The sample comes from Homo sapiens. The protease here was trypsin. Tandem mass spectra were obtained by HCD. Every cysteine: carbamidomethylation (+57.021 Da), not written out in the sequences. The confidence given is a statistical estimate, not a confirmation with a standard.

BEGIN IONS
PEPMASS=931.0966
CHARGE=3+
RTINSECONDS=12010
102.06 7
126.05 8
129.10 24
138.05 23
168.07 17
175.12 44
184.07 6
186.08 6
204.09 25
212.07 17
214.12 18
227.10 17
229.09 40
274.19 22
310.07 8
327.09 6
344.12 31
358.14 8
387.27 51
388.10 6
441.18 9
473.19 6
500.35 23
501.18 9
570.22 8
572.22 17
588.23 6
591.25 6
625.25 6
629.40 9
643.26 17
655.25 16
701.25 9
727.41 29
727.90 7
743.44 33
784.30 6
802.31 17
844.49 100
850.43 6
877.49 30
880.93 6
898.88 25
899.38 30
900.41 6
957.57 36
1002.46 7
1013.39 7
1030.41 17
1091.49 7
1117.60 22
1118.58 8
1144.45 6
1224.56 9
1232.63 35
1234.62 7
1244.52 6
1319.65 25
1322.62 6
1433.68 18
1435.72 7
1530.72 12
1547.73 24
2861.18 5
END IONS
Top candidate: NNDPEMTEVNVNNSDCITNEILVR at M+1
Chance of being right: 0.90
Lower-ranked matches: none in contention
Mods: only the fixed ones
Chemical formula: C112H184N34O45S2
Precursor neutral mass: 2790.268 Da (M+1 peak)
Stretches of unproven order: E8-V9
Assignments:
y(1) 175.12
y(2) 274.19
y(3) 387.27
y(4) 500.35
y(5) 629.40
y(6) 743.44
y(7) 844.49
y(8) 957.57
y(9) 1117.60
y(10) 1232.63
y(11) 1319.65
y(12) 1433.68
y(13) 1547.73
y(15)^2+ 880.93
b(2) 229.09
b(3) 344.12
b(4) 441.18
b(5) 570.22
b(6) 701.25
b(7) 802.31
b(9) 1030.41
b(10) 1144.45
y(13)-NH3 1530.72
b(2)-NH3 212.07
b(3)-NH3 327.09
b(7)-H2O 784.30
b(9)-NH3 1013.39
VN internal 214.12
PE internal 227.10
PEM internal 358.14
PEMTE internal 588.23
Imm-E 102.06